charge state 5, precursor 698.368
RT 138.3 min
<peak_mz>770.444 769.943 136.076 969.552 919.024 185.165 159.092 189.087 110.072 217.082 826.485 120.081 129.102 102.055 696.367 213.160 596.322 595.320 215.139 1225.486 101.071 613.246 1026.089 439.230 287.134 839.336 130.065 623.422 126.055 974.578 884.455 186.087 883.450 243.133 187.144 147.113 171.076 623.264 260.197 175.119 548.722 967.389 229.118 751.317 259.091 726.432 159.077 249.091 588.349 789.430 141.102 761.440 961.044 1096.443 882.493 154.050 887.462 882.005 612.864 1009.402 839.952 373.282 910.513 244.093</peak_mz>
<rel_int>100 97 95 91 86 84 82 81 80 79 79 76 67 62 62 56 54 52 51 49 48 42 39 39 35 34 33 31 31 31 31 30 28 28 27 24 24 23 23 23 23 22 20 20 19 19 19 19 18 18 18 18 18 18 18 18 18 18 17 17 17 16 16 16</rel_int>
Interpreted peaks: 147.113 = y1 +K, 260.197 = y2 +L, 373.282 = y3 +L, 187.144 = y3++, 623.422 = y5 +HL, 974.578 = y8 +HVD, 612.864 = y10++ +HL, 726.432 = y12++ +LN, 769.943 = y13++ +S, 826.485 = y14++ +I, 919.024 = y16++ +GQ, 969.552 = y17++ +T, 1026.089 = y18++ +L, 217.082 = b2 +SE, 623.264 = b5 +YKD, 839.336 = b7 +TD, 1096.443 = b9 +QE, 548.722 = b9++, 1225.486 = b10 +E, 613.246 = b10++, 129.102 = y1-H2O, 882.005 = y15-NH3++, 910.513 = y16-NH3++, 961.044 = y17-NH3++, 189.087 = a2, 159.077 = internal TG, 185.165 = internal LV-CO, 186.087 = internal GQ, 213.160 = internal LV, 215.139 = internal LT, 243.133 = internal EL, 244.093 = internal DQ, 259.091 = internal EE, 287.134 = internal TGQ, 101.071 = immonium Q, 102.055 = immonium E, 110.072 = immonium H, 136.076 = immonium Y, 770.444 = y13++ iso1
Likeliest peptide: SEYKDTDQEELVLTGQISLNHLHVDHLLLK 99%
Modified residues: none | Theoretical neutral mass: 3486.7995 Da | Intensity explained: 70% | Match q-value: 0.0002 | Measured neutral mass: 3486.804 Da | Order not fixed by the main ion series: S1-E2, Y3-D5, T6-D7, Q8-E9, L11-V12, G15-Q16, L19-N20, H21-L22, H23-D25, H26-L27

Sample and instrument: The sample derives from Aedes aegypti aegypti. Sample conditions: material: eggshell from mature ovarian follicles; extract: 6 M guanidine hydrochloride extraction, gel band; time: 4 days after blood meal. Cleavage enzyme: trypsin. MS used: Q Exactive Plus.